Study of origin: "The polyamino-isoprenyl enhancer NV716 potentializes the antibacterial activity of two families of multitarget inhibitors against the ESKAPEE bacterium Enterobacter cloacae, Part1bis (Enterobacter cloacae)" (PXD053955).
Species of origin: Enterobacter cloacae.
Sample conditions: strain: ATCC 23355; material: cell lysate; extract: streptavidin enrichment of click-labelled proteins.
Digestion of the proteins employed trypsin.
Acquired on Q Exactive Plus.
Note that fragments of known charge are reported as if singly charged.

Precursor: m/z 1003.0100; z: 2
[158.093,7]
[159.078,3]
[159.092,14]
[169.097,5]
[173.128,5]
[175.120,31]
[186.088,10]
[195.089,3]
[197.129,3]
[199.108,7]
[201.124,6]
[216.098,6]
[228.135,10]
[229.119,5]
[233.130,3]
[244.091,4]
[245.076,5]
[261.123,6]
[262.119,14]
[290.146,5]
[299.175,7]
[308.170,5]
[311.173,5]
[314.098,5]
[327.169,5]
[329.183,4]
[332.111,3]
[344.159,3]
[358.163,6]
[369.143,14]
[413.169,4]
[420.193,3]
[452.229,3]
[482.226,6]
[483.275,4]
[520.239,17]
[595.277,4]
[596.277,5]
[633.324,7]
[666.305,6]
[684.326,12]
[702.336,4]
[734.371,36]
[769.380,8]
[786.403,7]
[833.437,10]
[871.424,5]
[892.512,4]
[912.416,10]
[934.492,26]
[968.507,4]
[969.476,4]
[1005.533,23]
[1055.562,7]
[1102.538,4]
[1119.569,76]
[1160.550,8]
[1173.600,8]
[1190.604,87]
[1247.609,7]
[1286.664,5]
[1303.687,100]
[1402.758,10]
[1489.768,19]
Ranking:
1. ASIDESVLANATVTITEDR (prob. 99%)
Theoretical neutral mass: 2004.0011 Da
Precursor error: +2.2 ppm
Backbone bonds with an ion: 14 of 18
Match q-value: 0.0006
Protein: Arginine--tRNA ligase (argS, A0A7H8UFN4)
Position in protein: 474-492
Organism: Enterobacter cloacae
Assignments: 158.093 [y1-17] | 159.078 [b2] | 173.128 [internal-SI-28] | 175.120 [y1] | 186.088 [internal-AN] | 201.124 [internal-SI] | 229.119 [internal-ID] | 245.076 [internal-DE] | 290.146 [y2] | 299.175 [internal-LAN] | 314.098 [internal-DES-18] | 332.111 [internal-DES] | 358.163 [internal-IDE] | 520.239 [y4] | 633.324 [y5] | 684.326 [b7-18] | 702.336 [b7] | 734.371 [y6] | 833.437 [y7] | 934.492 [y8] | 1005.533 [y9] | 1102.538 [y10-17] | 1119.569 [y10] | 1190.604 [y11] | 1286.664 [y12-17] | 1303.687 [y12] | 1402.758 [y13] | 1489.768 [y14]